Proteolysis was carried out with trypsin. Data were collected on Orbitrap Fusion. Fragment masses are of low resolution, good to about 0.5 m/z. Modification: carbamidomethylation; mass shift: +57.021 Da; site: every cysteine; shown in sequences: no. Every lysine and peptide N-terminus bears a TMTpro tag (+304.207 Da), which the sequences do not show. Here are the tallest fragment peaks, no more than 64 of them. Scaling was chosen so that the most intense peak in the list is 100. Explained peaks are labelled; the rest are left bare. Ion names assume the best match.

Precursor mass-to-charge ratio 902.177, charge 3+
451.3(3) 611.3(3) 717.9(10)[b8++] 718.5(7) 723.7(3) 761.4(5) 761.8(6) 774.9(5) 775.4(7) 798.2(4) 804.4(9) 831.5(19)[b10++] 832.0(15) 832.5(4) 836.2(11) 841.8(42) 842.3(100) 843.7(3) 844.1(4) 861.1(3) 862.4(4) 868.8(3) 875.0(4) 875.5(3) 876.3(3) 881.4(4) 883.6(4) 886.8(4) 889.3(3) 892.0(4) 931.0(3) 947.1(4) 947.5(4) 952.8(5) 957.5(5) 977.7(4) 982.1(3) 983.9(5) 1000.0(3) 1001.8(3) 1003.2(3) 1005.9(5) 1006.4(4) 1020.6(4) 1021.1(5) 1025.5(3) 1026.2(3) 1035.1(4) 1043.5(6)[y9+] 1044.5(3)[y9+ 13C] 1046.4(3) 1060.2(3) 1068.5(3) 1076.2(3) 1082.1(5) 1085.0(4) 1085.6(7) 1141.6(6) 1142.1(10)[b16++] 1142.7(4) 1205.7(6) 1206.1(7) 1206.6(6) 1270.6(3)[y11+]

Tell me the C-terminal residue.
Tyrosine, symbol Y.

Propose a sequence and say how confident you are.
KTAALQNVNISGSFELQLY
P(correct): 0.99

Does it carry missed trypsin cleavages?
The number of missed sites is 1: after K1.

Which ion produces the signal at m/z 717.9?
m/z 717.9, ion b8++, the first 8 residues (KTAALQNV), charge 2+.

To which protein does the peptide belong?
Protein-glutamine gamma-glutamyltransferase 4 (TGM4, A0A5F8AHV0), residues 497 to 515 (shared; other genes: 1).